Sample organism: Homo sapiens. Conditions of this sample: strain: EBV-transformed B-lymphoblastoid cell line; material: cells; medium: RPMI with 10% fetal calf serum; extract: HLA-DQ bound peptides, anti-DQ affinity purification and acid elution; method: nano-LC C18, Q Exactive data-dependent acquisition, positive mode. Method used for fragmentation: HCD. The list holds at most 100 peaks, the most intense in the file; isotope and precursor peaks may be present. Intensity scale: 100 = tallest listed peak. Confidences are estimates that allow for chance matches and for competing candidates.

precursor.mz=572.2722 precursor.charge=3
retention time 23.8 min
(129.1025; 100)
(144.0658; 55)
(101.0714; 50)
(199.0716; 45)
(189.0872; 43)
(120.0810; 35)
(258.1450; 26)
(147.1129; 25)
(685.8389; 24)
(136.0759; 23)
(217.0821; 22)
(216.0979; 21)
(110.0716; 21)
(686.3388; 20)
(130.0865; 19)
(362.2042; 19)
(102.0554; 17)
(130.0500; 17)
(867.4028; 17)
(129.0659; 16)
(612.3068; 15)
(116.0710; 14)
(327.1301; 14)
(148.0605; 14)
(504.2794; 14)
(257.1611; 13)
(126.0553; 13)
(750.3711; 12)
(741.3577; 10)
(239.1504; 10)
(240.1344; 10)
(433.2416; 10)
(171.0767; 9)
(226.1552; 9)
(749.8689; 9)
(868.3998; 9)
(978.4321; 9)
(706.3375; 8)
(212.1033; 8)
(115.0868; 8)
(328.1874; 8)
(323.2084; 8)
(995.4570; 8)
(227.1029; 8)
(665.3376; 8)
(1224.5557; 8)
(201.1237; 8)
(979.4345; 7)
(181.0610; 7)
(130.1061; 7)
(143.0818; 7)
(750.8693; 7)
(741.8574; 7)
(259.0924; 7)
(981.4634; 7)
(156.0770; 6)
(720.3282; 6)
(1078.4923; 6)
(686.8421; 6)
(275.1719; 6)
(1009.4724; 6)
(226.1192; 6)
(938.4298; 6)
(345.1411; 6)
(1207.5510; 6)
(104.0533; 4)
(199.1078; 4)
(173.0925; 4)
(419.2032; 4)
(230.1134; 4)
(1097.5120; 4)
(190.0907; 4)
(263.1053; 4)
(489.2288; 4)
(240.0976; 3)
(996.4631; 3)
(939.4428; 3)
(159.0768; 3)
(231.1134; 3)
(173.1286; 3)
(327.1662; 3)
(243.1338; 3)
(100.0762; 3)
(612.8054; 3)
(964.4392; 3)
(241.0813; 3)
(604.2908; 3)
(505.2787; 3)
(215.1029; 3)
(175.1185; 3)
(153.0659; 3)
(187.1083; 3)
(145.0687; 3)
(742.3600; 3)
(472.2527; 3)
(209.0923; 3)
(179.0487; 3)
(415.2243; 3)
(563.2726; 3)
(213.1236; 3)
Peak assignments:
- y1 +K, 147.1129
- y2 +Q, 275.1719
- y3 +S, 362.2042
- y4 +A, 433.2416
- y5 +A, 504.2794
- y7 +SD, 706.3375
- y11^2+, 612.3068
- y12^2+ +F, 685.8389
- y13^2+ +Q, 749.8689
- b2 +DT, 217.0821
- b3 +Q, 345.1411
- b8, 1009.4724
- y1-H2O, 129.1025
- y1-NH3, 130.0865
- y2-H2O, 257.1611
- y2-NH3, 258.1450
- y3-NH3^2+, 173.0925
- y13-NH3^2+, 741.3577
- b2-H2O, 199.0716
- b3-H2O, 327.1301
- b9-H2O, 1078.4923
- a2, 189.0872
- int(AAS-H2O), 212.1033
- int(AAS), 230.1134
- int(RFD), 419.2032
- immonium Q, 101.0714
- immonium F, 120.0810
- y1-H2O 13C, 130.1061
- a2 13C, 190.0907
- y5 13C, 505.2787
- y11^2+ 13C, 612.8054
- y12^2+ 13C, 686.3388
- y12^2+ 13C2, 686.8421
- y13-NH3^2+ 13C, 741.8574
- y13-NH3^2+ 13C2, 742.3600
- y13^2+ 13C, 750.3711
- y13^2+ 13C2, 750.8693
Likeliest peptide: DTQFVRFDSDAASQK, 99%
Modifications: none
Mass error: -0.6 ppm
Backbone bonds with an ion: 9 of 14